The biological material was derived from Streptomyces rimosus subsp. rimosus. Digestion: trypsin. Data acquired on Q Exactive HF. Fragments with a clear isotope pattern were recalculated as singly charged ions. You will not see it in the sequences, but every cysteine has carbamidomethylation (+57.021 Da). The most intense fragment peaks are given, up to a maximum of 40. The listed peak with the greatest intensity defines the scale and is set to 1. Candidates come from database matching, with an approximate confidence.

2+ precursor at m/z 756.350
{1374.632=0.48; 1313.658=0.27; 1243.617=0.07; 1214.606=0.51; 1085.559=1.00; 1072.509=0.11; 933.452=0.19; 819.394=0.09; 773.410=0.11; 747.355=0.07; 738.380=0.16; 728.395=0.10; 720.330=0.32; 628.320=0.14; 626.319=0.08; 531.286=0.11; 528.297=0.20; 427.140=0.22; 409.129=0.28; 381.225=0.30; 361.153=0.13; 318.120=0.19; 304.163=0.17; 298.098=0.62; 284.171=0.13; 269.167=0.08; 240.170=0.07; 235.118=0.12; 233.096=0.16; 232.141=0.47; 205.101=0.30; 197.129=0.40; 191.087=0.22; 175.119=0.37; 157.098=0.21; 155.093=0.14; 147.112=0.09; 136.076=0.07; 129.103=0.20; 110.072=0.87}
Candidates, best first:
1. HCEPSQLEALDGR - high
Chemical formula: C61H98N20O23S
Monoisotopic mass: 1510.6834 Da
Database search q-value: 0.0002
Measured neutral mass: 1510.685 Da
Peaks accounted for: y_1+ = 175.119; y_2+ = 232.141; y_5+ = 531.286; y_7+ = 773.410; y_10+ = 1085.559; y_11+ = 1214.606; y_12+ = 1374.632; b_2+ = 298.098; b_3+ = 427.140; b_3-H2O+ = 409.129; internal PSQLEA = 626.319; imm H = 110.072